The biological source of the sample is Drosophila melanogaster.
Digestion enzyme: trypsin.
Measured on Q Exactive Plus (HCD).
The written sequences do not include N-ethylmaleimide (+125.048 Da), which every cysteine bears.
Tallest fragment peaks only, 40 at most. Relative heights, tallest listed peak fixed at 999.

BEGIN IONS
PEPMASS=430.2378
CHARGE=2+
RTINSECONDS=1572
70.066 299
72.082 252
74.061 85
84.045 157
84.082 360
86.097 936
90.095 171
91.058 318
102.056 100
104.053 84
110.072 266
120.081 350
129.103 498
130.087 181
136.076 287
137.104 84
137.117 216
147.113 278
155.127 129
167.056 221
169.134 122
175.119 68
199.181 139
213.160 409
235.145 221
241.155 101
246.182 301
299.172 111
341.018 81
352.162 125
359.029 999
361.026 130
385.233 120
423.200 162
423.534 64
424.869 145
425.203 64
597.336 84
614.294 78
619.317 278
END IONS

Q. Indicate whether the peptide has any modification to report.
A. No, nothing to report.

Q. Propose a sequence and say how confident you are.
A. {"YVHVDVK": "strong"}

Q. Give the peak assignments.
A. immonium V 72.082, immonium K-NH3 84.082, immonium H 110.072, y1-H2O 129.103, y1-NH3 130.087, immonium Y 136.076, y1 147.113, a2 235.145, y2 246.182, y5^2 299.172, internal-HVD 352.162, y5 597.336, b5 614.294

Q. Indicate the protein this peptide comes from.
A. Ribonucleoprotein RB97D (Rb97D, Q02926), residues 190 to 196.

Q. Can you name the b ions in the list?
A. b5.

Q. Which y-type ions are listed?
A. y1, y2 and y5.